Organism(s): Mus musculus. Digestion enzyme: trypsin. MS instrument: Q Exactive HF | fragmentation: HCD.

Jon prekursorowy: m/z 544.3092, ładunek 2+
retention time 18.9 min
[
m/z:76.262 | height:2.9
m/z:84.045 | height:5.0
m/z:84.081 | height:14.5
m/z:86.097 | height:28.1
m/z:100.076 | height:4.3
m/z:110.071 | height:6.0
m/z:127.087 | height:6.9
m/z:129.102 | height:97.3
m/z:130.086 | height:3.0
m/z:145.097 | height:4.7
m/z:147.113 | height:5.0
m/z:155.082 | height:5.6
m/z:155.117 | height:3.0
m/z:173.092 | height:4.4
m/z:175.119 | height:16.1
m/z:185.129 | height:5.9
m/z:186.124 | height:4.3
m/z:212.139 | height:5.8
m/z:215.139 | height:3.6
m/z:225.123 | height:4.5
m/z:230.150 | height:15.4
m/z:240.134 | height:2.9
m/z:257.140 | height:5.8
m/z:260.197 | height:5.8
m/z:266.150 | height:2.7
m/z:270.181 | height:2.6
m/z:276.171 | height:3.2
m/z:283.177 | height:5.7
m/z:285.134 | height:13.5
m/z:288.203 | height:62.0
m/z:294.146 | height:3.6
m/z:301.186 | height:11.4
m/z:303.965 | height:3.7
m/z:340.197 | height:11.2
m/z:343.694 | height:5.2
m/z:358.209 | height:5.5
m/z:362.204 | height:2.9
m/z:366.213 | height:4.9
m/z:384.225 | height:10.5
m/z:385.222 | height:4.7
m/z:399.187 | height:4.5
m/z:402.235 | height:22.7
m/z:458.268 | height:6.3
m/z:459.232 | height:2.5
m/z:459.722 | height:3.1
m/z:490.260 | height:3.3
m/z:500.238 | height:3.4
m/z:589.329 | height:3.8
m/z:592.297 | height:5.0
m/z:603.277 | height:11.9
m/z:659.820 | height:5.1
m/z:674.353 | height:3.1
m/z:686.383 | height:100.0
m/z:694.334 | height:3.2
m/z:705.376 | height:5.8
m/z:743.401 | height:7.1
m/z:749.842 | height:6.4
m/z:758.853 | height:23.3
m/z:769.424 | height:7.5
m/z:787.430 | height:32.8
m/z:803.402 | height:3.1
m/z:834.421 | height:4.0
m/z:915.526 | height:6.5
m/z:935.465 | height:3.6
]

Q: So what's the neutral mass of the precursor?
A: That works out to 1086.604 Da: (m/z − 1.00728) × 2.

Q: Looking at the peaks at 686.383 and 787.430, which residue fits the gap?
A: The residue matching the gap of 101.047 is threonine (T), residue mass 101.048.

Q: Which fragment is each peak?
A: y1 +R 175.119, y2 +L 288.203, y4 +SD 490.260, y5 +V 589.329, y6 +P 686.383, y6(2+) 343.694, y7 +T 787.430, y8 +K 915.526, y8(2+) 458.268, b2 +AT 173.092, b3 +K 301.186, b4 +T 402.235, y3-H2O 385.222, y7-H2O 769.424, b2-H2O 155.082, b3-H2O 283.177, b4-H2O 384.225, a2 145.097, internal TK-H2O 212.139, internal TK 230.150, internal PVSD 399.187, immonium K-NH3 84.081, immonium L/I 86.097

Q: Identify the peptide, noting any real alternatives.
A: ATKTPVSDLR (very strong)
Looks chimeric with: GPTELTESQK, charge 2, m/z 545.27; its peaks: y1 147.113, y3 362.204, y5 592.297, y6 705.376, y7 834.421, y8 935.465